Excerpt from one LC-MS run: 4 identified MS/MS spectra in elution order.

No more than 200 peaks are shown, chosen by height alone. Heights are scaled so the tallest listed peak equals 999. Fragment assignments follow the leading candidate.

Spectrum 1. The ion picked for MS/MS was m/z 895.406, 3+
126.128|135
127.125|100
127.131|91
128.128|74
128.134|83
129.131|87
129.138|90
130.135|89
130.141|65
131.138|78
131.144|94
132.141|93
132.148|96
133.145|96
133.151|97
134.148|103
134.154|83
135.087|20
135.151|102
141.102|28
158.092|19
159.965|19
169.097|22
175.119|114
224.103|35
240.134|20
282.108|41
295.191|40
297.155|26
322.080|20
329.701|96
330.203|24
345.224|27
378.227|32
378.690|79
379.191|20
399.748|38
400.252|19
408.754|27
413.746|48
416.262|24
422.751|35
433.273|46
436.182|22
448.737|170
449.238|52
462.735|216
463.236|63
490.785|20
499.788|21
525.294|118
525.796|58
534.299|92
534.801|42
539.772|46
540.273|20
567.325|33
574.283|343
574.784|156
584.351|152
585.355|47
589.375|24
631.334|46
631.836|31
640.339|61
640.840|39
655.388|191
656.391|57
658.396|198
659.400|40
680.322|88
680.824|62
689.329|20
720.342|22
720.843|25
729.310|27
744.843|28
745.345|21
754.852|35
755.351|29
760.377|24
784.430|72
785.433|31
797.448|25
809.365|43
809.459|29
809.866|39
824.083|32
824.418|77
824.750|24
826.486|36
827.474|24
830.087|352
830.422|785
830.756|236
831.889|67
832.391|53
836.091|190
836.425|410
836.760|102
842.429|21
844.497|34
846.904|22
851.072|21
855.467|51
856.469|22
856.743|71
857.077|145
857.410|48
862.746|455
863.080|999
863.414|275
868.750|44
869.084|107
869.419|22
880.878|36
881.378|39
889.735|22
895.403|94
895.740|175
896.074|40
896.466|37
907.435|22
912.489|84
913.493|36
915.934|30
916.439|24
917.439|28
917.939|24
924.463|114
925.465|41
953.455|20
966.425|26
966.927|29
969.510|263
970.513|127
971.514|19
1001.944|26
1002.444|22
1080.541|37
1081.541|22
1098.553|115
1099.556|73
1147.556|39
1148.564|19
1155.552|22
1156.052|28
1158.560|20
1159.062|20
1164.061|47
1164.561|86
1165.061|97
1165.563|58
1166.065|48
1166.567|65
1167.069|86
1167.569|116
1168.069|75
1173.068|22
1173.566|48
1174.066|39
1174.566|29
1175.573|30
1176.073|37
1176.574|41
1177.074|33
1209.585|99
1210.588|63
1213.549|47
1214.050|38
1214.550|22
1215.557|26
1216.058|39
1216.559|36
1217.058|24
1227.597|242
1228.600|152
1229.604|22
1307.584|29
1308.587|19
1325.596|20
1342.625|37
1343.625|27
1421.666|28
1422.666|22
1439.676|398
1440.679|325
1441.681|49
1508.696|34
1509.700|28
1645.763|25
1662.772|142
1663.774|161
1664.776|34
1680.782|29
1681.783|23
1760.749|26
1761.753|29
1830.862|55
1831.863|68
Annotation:
reporter ion: 126.13
reporter ion: 127.13
reporter ion: 127.13
reporter ion: 128.13
reporter ion: 128.13
reporter ion: 129.13
reporter ion: 129.14
reporter ion: 130.14
reporter ion: 130.14
reporter ion: 131.14
reporter ion: 131.14
reporter ion: 132.14
reporter ion: 132.15
reporter ion: 133.15
reporter ion: 133.15
reporter ion: 134.15
reporter ion: 134.15
reporter ion: 135.15
int PA-CO: 141.10
y1-NH3: 158.09
int PA: 169.10
y1: 175.12
int APA: 240.13
b2^2: 295.19
int PAAG: 297.16
int PGS(+79.97): 322.08
b3-H3PO4^2: 329.70
b3-H3PO4^2 13C: 330.20
y3: 345.22
b4-H3PO4^2: 378.23
b3^2: 378.69
b3^2 13C: 379.19
b5-H3PO4^2: 413.75
y4: 416.26
b1: 433.27
b5^2: 462.74
b5^2 13C: 463.24
b7-H3PO4^2: 490.79
b7^2: 539.77
b7^2 13C: 540.27
y6-NH3: 567.33
b8-H3PO4^2: 574.28
b8-H3PO4^2 13C: 574.78
y6: 584.35
y6 13C: 585.36
b2: 589.38
y7: 655.39
y7 13C: 656.39
b3-H3PO4: 658.40
b3-H3PO4 13C: 659.40
b10-H3PO4^2: 680.32
b10-H3PO4^2 13C: 680.82
y15^2: 720.34
y15^2 13C: 720.84
b10^2: 729.31
b11-H3PO4^2: 744.84
b11-H3PO4^2 13C: 745.35
y16-H3PO4^2: 754.85
y16-H3PO4^2 13C: 755.35
y8: 784.43
y8 13C: 785.43
b12-H3PO4^2: 809.37
b12-H3PO4^2 13C: 809.87
b5-H3PO4: 826.49
y18-H3PO4^2: 831.89
y18-H3PO4^2 13C: 832.39
y9: 855.47
y9 13C: 856.47
p-H3PO4^3: 862.75
p-H3PO4^3 13C: 863.08
p-H3PO4^3 13C2: 863.41
y18^2: 880.88
y18^2 13C: 881.38
p-NH3^3: 889.74
p^3: 895.40
p^3 13C: 895.74
p^3 13C2: 896.07
a5: 896.47
b5-NH3: 907.44
y10: 912.49
y10 13C: 913.49
y20-H3PO4^2: 915.93
y20-H3PO4^2 13C: 916.44
b5: 924.46
b5 13C: 925.47
b16-H3PO4^2: 966.43
b16-H3PO4^2 13C: 966.93
y11: 969.51
y11 13C: 970.51
y11 13C2: 971.51
b17-H3PO4^2: 1001.94
b17-H3PO4^2 13C: 1002.44
y12-H2O: 1080.54
y12-H2O 13C: 1081.54
y12: 1098.55
y12 13C: 1099.56
b8-H3PO4: 1147.56
b8-H3PO4 13C: 1148.56
y13-H2O: 1209.59
y13-H2O 13C: 1210.59
y13: 1227.60
y13 13C: 1228.60
y13 13C2: 1229.60
y14-NH3: 1325.60
y14: 1342.63
y14 13C: 1343.63
y15-H2O: 1421.67
y15-H2O 13C: 1422.67
y15: 1439.68
y15 13C: 1440.68
y15 13C2: 1441.68
y16-H3PO4: 1508.70
y16-H3PO4 13C: 1509.70
y18-H3PO4: 1662.77
y18-H3PO4 13C: 1663.77
y18-H3PO4 13C2: 1664.78
y18: 1760.75
y18 13C: 1761.75
y20-H3PO4: 1830.86
y20-H3PO4 13C: 1831.86
Top hit: (+304.21)-QRS(+79.97)PAPGS(+79.97)PDEEGGAEAPAAGIR (confident, 99%)
Mods: a TMTpro tag on the N-terminus, phosphorylation on S3 and phosphorylation on S8 | Monoisotopic mass: 2683.1965 Da | Explained intensity: 65%

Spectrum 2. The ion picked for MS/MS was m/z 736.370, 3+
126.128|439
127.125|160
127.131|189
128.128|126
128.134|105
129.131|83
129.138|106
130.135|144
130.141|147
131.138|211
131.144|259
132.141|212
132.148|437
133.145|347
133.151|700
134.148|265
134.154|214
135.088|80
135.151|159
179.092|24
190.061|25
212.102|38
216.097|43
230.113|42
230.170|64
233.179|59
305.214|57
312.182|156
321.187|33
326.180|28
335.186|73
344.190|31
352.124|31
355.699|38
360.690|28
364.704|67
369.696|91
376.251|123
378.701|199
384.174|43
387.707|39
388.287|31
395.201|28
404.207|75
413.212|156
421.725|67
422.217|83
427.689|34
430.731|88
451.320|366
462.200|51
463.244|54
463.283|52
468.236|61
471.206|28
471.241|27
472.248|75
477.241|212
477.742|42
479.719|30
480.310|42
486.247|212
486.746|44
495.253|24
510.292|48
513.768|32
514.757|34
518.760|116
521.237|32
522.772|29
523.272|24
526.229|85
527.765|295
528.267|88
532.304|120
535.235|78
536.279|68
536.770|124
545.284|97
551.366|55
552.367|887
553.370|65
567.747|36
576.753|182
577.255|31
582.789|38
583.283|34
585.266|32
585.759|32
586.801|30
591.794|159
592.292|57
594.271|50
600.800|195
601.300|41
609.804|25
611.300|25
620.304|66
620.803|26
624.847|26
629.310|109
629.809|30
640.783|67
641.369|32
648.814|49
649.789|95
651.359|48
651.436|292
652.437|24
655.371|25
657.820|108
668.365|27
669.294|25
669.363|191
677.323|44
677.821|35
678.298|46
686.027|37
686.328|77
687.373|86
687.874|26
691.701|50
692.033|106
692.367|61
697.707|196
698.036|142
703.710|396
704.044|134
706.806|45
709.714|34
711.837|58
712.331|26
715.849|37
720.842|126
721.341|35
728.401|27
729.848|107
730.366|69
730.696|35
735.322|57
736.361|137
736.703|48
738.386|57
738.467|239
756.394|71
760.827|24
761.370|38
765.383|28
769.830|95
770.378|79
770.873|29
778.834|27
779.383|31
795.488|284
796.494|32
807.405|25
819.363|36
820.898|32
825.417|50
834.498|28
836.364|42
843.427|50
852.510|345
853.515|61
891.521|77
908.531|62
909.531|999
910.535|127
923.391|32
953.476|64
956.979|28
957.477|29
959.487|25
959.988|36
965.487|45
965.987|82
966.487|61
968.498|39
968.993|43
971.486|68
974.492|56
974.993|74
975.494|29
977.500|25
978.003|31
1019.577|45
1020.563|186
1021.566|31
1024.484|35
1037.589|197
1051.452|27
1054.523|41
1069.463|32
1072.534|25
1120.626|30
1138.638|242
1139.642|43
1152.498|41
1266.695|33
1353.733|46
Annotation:
reporter ion: 126.13
reporter ion: 127.13
reporter ion: 127.13
reporter ion: 128.13
reporter ion: 128.13
reporter ion: 129.13
reporter ion: 129.14
reporter ion: 130.14
reporter ion: 130.14
reporter ion: 131.14
reporter ion: 131.14
reporter ion: 132.14
reporter ion: 132.15
reporter ion: 133.15
reporter ion: 133.15
reporter ion: 134.15
reporter ion: 134.15
reporter ion: 135.15
int QT-H2O: 212.10
int SQ: 216.10
int QT: 230.11
intact tag: 305.21
b4-H3PO4^2: 335.19
b1: 376.25
b5-H3PO4^2: 378.70
b4^2: 384.17
b6-H3PO4^2: 422.22
b5^2: 427.69
y1: 451.32
b6-H2O^2: 462.20
b2: 463.28
b6^2: 471.21
b7-H3PO4^2: 486.25
b7-H3PO4^2 13C: 486.75
y8-H2O^2: 510.29
b7-H2O^2: 526.23
b3-H3PO4: 532.30
b7^2: 535.24
b8-H3PO4^2: 536.77
y2: 552.37
y2 13C: 553.37
b8-H2O^2: 576.75
b8-H2O^2 13C: 577.26
b8^2: 585.76
b9-H3PO4^2: 600.80
b9-H3PO4^2 13C: 601.30
y10-H2O^2: 624.85
b10-H3PO4^2: 629.31
b10-H3PO4^2 13C: 629.81
b9-H2O^2: 640.78
b9^2: 649.79
y3: 651.44
y3 13C: 652.44
b11-H3PO4^2: 657.82
y11-H2O^2: 668.37
b10-H2O^2: 669.29
b4-H3PO4: 669.36
b10^2: 678.30
b12-H3PO4^2: 686.33
p-H3PO4^3: 703.71
p-H3PO4^3 13C: 704.04
b11^2: 706.81
b13-H3PO4^2: 729.85
p-H2O^3: 730.37
p-H2O^3 13C: 730.70
y4: 738.47
b5-H3PO4: 756.39
b13-H2O^2: 769.83
b13^2: 778.83
b14-H3PO4^2: 779.38
y5: 795.49
y5 13C: 796.49
b14-H2O^2: 819.36
y6-H2O: 834.50
b5-H2O: 836.36
b6-H3PO4: 843.43
y6: 852.51
y6 13C: 853.52
y7-H2O: 891.52
y7: 909.53
y7 13C: 910.54
b6-H2O: 923.39
b7-H3PO4: 971.49
y8-H2O: 1019.58
y8-NH3: 1020.56
y8-NH3 13C: 1021.57
y8: 1037.59
b7-H2O: 1051.45
b7: 1069.46
b8-H3PO4: 1072.53
y9-H2O: 1120.63
y9: 1138.64
y9 13C: 1139.64
b8-H2O: 1152.50
y10: 1266.70
y11: 1353.73
Top hit: (+304.21)-ASS(+79.97)HSSQTQGGGSVTK(+304.21) (fairly confident, 90%)
Mods: a TMTpro tag on the N-terminus, phosphorylation on S3 and a TMTpro tag on K16 | Monoisotopic mass: 2206.0876 Da | Explained intensity: 69%

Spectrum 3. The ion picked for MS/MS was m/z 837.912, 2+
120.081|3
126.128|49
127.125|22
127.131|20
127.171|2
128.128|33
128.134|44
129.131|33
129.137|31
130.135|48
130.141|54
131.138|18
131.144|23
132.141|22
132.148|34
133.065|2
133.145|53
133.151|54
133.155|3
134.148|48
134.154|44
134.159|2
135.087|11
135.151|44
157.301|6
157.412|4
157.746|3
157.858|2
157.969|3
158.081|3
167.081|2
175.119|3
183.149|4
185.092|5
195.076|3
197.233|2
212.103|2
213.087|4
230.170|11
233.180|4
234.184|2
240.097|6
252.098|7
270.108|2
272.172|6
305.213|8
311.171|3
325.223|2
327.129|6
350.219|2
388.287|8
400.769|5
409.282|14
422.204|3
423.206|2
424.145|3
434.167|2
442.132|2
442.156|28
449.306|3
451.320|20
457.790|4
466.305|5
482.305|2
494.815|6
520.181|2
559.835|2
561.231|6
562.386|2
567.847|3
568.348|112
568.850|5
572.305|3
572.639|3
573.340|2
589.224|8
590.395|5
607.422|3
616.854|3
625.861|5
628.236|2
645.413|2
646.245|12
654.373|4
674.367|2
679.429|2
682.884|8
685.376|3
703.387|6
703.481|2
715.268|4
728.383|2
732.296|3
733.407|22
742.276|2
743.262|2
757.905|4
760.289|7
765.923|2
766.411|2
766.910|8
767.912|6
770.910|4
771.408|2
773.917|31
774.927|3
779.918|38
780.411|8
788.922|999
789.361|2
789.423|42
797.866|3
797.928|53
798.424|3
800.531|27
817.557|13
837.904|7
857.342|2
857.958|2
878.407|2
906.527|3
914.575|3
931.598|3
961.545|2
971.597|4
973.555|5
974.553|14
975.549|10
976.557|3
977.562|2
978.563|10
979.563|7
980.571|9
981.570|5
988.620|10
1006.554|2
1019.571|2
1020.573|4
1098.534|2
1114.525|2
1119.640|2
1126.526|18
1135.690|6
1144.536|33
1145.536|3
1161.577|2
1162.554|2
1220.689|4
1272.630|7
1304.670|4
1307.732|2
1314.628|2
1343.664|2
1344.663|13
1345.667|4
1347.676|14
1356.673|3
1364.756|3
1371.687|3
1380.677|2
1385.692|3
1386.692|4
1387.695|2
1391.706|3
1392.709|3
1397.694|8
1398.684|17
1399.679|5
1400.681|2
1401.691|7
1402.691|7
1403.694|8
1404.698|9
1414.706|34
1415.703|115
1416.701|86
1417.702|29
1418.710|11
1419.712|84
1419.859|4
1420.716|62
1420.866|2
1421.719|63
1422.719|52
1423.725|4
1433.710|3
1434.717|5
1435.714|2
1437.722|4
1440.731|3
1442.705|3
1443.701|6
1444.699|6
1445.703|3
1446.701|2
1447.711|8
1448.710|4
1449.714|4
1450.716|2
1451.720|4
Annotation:
imm F: 120.08
reporter ion: 126.13
reporter ion: 127.13
reporter ion: 127.13
reporter ion: 128.13
reporter ion: 128.13
reporter ion: 129.13
reporter ion: 129.14
reporter ion: 130.14
reporter ion: 130.14
reporter ion: 131.14
reporter ion: 131.14
reporter ion: 132.14
reporter ion: 132.15
reporter ion: 133.15
reporter ion: 133.15
reporter ion: 133.16
reporter ion: 134.15
reporter ion: 134.15
reporter ion: 134.16
reporter ion: 135.15
int NP: 212.10
b2-H3PO4: 213.09
b3-H3PO4: 270.11
intact tag: 305.21
b4-H3PO4: 327.13
int DFGN: 434.17
b5-H3PO4: 442.16
y1: 451.32
y6^2: 494.82
y7-NH3^2: 559.84
y7^2: 568.35
y7^2 13C: 568.85
b6-H3PO4: 589.22
y2-NH3: 590.40
y2: 607.42
y8-H2O^2: 616.85
y8^2: 625.86
b7-H3PO4: 646.25
y9^2: 654.37
y10-NH3^2: 674.37
y10^2: 682.88
y3-NH3: 703.48
y11^2: 733.41
b8-H3PO4: 760.29
p-H3PO4^2: 788.92
p-H3PO4^2 13C: 789.42
y4-NH3: 800.53
y4: 817.56
b9-H3PO4: 857.34
y5-NH3: 914.58
y5: 931.60
y6-NH3: 971.60
y6: 988.62
b11-H3PO4: 1126.53
y7: 1135.69
y9: 1307.73
y10: 1364.76
Top hit: (+42.01)-S(+79.97)TGGDFGNPLRK(+304.21) (fairly confident, 90%)
Mods: acetylation on the N-terminus, phosphorylation on S1 and a TMTpro tag on K12 | Monoisotopic mass: 1673.8099 Da | Explained intensity: 63%

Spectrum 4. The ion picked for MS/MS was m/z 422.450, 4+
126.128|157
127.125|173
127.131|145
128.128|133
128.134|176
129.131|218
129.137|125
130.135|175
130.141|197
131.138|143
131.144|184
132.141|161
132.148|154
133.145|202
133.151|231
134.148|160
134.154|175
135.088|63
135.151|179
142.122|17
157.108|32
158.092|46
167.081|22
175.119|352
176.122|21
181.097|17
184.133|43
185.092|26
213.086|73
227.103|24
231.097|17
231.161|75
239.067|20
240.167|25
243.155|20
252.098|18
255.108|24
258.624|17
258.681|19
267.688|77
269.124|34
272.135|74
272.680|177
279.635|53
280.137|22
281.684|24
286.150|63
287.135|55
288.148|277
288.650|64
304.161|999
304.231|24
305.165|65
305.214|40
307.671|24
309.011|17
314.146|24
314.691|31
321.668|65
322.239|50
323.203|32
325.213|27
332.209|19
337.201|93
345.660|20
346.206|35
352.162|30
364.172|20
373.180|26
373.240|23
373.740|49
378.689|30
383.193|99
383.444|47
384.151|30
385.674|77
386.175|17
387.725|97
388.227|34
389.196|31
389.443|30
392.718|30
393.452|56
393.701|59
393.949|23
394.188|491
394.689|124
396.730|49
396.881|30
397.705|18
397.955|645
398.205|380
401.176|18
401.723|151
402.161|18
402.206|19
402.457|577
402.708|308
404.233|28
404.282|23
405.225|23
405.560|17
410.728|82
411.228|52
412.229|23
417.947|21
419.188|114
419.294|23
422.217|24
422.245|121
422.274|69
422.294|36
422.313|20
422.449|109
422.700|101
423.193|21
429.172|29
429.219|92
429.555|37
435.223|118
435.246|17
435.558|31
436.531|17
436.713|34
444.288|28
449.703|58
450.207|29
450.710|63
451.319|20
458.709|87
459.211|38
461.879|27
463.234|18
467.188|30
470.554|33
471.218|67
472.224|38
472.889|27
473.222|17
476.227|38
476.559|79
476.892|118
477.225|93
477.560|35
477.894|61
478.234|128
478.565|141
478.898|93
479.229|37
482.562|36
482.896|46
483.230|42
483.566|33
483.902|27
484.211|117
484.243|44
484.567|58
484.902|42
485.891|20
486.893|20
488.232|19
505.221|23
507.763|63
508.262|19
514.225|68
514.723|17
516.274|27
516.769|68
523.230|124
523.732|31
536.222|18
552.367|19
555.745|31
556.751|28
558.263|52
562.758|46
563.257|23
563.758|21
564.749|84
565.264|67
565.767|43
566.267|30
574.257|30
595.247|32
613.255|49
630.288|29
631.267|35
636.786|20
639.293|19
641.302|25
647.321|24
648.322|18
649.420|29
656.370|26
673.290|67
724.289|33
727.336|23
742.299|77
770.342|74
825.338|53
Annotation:
reporter ion: 126.13
reporter ion: 127.13
reporter ion: 127.13
reporter ion: 128.13
reporter ion: 128.13
reporter ion: 129.13
reporter ion: 129.14
reporter ion: 130.14
reporter ion: 130.14
reporter ion: 131.14
reporter ion: 131.14
reporter ion: 132.14
reporter ion: 132.15
reporter ion: 133.15
reporter ion: 133.15
reporter ion: 134.15
reporter ion: 134.15
reporter ion: 135.15
y1-H2O: 157.11
y1-NH3: 158.09
y1: 175.12
y1 13C: 176.12
int PD-CO: 185.09
int PD: 213.09
int EP: 227.10
b1^2: 231.16
int DR: 272.14
b2-H3PO4^2: 272.68
y4-NH3^2: 279.64
y4-NH3^2 13C: 280.14
y2-H2O: 286.15
y2-NH3: 287.14
y4^2: 288.15
y4^2 13C: 288.65
y2: 304.16
y2 13C: 305.17
intact tag: 305.21
b2^2: 321.67
b3-H3PO4^2: 337.20
y5^2: 345.66
y6-NH3^2: 385.67
y6-NH3^2 13C: 386.18
y6^2: 394.19
y6^2 13C: 394.69
p-H3PO4^4: 397.96
p-H3PO4^4 13C: 398.21
y3-H2O: 401.18
b4-H3PO4^2: 401.72
y3-NH3: 402.16
p-H2O^4: 417.95
y3: 419.19
p^4: 422.45
p^4 13C: 422.70
y7-H2O^2: 449.70
y7-H2O^2 13C: 450.21
b4^2: 450.71
y7^2: 458.71
y7^2 13C: 459.21
b8^3: 461.88
int PDRD: 484.21
b6-H3PO4^2: 507.76
b6-H3PO4^2 13C: 508.26
y8-H2O^2: 514.23
y8-H2O^2 13C: 514.72
y8^2: 523.23
y8^2 13C: 523.73
y4-NH3: 558.26
y9-H3PO4^2: 564.75
int PDRDE: 613.26
y5-NH3: 673.29
y6-NH3: 770.34
Top hit: (+304.21)-RT(+79.97)EEPDRDER (confident, 99%)
Mods: a TMTpro tag on the N-terminus and phosphorylation on T2 | Monoisotopic mass: 1685.7695 Da | Explained intensity: 61%

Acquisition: This sample is of Homo sapiens origin. Recorded for this sample: run type: fraction series; extract: Fe-NTA phosphopeptide enrichment; fraction: 18. enzyme=trypsin. The peptide ions were fragmented by HCD; the mass spectrometer was Orbitrap Ascend.